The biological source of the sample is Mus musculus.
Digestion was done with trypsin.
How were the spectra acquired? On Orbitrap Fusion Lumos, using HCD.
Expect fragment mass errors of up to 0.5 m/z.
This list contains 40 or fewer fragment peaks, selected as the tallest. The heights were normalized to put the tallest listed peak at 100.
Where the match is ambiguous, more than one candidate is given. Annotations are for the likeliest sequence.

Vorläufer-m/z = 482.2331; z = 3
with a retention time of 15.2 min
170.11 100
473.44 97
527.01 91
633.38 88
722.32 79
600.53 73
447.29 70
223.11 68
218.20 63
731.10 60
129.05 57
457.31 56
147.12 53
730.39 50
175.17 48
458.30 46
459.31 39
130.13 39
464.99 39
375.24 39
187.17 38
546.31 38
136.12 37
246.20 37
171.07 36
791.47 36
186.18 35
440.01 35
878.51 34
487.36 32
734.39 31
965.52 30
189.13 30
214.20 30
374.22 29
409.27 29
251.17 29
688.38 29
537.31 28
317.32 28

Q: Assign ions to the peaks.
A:
| m/z | ion |
|---|---|
| 147.12 | y1 |
| 447.29 | y4 |
| 546.31 | y5 |
| 633.38 | y6 |
| 317.32 | y6^2 |
| 734.39 | y7 |
| 791.47 | y8 |
| 878.51 | y9 |
| 440.01 | y9^2 |
| 965.52 | y10 |
| 527.01 | y11^2 |
| 600.53 | y12^2 |
| 218.20 | a2 |

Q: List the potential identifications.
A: NMFSSSGTSVSGRK, probability 99%

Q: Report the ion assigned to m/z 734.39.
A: mz=734.39; ion=y7; description=the last 7 residues (TSVSGRK), charge 1+

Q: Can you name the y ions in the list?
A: y1, y4, y5, y6, y7, y8, y9, y10, y11 and y12.